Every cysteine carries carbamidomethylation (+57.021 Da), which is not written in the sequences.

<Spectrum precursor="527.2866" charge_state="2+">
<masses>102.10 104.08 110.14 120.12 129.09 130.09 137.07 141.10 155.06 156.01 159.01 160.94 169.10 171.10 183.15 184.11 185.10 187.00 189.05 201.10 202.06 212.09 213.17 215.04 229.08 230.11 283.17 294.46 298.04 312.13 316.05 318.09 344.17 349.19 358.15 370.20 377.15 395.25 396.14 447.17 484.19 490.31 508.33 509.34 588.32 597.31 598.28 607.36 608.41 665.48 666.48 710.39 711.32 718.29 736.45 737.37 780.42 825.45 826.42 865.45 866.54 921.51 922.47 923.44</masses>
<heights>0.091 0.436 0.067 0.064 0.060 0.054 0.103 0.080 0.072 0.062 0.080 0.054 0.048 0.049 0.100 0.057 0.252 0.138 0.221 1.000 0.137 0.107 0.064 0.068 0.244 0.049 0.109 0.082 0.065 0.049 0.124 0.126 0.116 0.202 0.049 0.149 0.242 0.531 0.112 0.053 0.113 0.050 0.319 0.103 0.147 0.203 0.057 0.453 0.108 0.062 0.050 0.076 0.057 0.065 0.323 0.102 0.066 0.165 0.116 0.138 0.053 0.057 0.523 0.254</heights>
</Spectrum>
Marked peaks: 185.10 = y1 +R(+10), 395.25 = y3 +PL, 508.33 = y4 +I, 607.36 = y5 +V, 736.45 = y6 +E, 865.45 = y7 +E, 922.47 = y8 +G, 189.05 = b2 +MG, 318.09 = b3 +E, 447.17 = b4 +E, 377.15 = y3-H2O, 490.31 = y4-H2O, 171.10 = b2-H2O, 396.14 = y3 iso1, 509.34 = y4 iso1, 608.41 = y5 iso1, 737.37 = y6 iso1, 866.54 = y7 iso1, 923.44 = y8 iso1
Proposed sequence: MGEEVIPLR(+10), 0.99
Modifications: a heavy SILAC label on R9 | Chemical formula: C39[13C]6H78N8[15N]4O14S | Calculated monoisotopic mass: 1052.5564 Da | Mass error: +2.1 ppm | Explained intensity: 43% | Cleavages seen: 7 of 8 | Protein match: La-related protein 7 (LARP7, Q4G0J3) | Position in protein: 369-377 | Taxon: Homo sapiens | Measured neutral mass: 1052.559 Da | Order taken from the database: P7-L8

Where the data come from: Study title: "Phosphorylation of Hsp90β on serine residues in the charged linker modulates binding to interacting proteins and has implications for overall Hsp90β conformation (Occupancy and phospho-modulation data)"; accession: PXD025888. Organism of origin: Homo sapiens. The experiment used Orbitrap Fusion as its mass spectrometer. Low-resolution MS/MS; allow 0.5 m/z on fragment masses.